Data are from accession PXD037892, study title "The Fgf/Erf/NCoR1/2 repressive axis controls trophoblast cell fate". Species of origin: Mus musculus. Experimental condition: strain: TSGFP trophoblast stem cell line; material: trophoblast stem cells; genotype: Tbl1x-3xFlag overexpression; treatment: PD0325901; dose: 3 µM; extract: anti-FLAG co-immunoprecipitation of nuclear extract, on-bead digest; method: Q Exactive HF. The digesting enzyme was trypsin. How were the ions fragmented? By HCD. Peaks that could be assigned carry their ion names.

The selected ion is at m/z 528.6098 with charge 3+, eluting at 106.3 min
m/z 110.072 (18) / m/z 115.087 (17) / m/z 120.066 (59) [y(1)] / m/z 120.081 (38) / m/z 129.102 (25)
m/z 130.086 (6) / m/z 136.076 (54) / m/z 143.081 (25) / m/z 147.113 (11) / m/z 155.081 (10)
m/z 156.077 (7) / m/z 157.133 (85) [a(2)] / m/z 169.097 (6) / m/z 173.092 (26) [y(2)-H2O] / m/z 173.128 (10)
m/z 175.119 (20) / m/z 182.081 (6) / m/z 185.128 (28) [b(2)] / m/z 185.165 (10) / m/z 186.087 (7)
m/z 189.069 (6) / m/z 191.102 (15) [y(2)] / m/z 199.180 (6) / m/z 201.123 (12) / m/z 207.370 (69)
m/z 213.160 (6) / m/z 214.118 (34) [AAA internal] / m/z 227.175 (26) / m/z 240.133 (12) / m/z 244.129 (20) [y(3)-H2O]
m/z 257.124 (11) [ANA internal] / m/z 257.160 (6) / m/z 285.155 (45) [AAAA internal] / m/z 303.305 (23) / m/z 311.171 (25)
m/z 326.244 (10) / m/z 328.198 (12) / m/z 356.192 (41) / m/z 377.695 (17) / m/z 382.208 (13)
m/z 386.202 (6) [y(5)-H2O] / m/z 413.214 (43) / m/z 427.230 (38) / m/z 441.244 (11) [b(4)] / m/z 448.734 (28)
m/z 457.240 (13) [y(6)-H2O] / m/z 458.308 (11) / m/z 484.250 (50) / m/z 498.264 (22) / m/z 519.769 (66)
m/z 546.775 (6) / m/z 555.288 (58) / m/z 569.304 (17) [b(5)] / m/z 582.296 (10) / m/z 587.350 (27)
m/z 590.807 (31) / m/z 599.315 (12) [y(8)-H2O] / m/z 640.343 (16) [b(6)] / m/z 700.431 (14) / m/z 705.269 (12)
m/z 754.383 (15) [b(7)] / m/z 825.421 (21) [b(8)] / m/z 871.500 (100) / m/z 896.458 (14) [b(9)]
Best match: LAQQQANAAAAAAAAAAT (almost certain)
Intensity explained: 29%
Termini: one end was not made by the enzyme
Residues the ladder does not order: L1-A2